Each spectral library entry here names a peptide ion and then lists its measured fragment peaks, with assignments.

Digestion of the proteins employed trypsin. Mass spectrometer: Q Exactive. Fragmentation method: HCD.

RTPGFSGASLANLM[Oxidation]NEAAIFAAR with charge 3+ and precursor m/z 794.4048
719.422 Th / 999 <y7>
1045.546 Th / 868 <b11>
962.508 Th / 849 <y9>
464.262 Th / 709 <y4>
1160.586 Th / 681 <b12 isotope>
648.383 Th / 654 <y6>
1159.582 Th / 557 <b12>
861.423 Th / 551 <b9>
1109.537 Th / 530 <y10>
175.119 Th / 508 <y1>
1046.535 Th / 444
843.410 Th / 418 <b9-H2O>
229.118 Th / 407
636.841 Th / 357 <b13²⁺>
201.123 Th / 350 <SL internal>
974.500 Th / 350 <b10>
482.282 Th / 326
1272.659 Th / 312 <b13>
848.456 Th / 291 <y8>
577.342 Th / 287 <y5>
610.344 Th / 264
952.498 Th / 179
227.103 Th / 163
286.140 Th / 160
831.427 Th / 157 <y8-NH3>
1082.536 Th / 153
709.411 Th / 144
946.503 Th / 144
341.182 Th / 143
1081.526 Th / 141
180.102 Th / 141
317.194 Th / 140 <y3>
774.380 Th / 140 <b8>
199.107 Th / 139 <TP internal>
1336.659 Th / 139 <y12>
1017.532 Th / 134
837.457 Th / 131
183.114 Th / 130 <SL-H2O internal>
830.925 Th / 130 <y16-H2O²⁺>
478.747 Th / 126 <b10-H2O²⁺>
Estimated probability: 99%